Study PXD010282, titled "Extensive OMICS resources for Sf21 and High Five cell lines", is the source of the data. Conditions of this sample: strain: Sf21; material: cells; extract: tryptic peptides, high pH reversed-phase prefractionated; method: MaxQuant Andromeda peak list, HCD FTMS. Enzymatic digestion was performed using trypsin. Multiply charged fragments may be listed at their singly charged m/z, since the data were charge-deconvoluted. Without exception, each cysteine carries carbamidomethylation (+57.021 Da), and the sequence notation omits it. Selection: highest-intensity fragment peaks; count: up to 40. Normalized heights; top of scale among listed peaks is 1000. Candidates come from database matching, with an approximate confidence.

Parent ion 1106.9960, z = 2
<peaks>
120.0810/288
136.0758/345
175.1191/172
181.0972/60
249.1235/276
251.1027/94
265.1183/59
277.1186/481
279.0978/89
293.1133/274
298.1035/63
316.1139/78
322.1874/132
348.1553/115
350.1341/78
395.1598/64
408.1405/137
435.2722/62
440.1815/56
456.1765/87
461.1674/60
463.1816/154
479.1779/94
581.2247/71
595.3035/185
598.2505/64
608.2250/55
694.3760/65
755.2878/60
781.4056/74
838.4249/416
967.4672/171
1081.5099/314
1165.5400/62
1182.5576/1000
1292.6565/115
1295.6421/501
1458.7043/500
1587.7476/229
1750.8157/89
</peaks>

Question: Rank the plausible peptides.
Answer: FEADYEYITNEGSVCIFR 99%

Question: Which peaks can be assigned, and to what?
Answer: 1182.5576 (y10), 1295.6421 (y11), 1458.7043 (y12), 277.1186 (b2), 838.4249 (y7), 136.0758 (imm. Y), 1081.5099 (y9), 120.0810 (imm. F), 249.1235 (a2), 293.1133 (int(YE)), 1587.7476 (y13), 595.3035 (y4), 175.1191 (y1), 967.4672 (y8), 463.1816 (b4), 408.1405 (int(DYE)), 322.1874 (y2), 348.1553 (b3), 251.1027 (int(DY-CO)), 479.1779 (int(EADY)), 1750.8157 (y14), 279.0978 (int(DY)), 456.1765 (int(YEY)), 350.1341 (int(ADY)), 316.1139 (int(EAD)), 781.4056 (y6), 694.3760 (y5), 298.1035 (int(EAD-H2O)), 1165.5400 (y10-NH3), 435.2722 (y3), 755.2878 (b6), 265.1183 (int(YE-CO))

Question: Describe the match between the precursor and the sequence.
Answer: Theoretical m/z = 1106.9964, thus error = -0.4 ppm.

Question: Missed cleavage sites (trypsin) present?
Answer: No.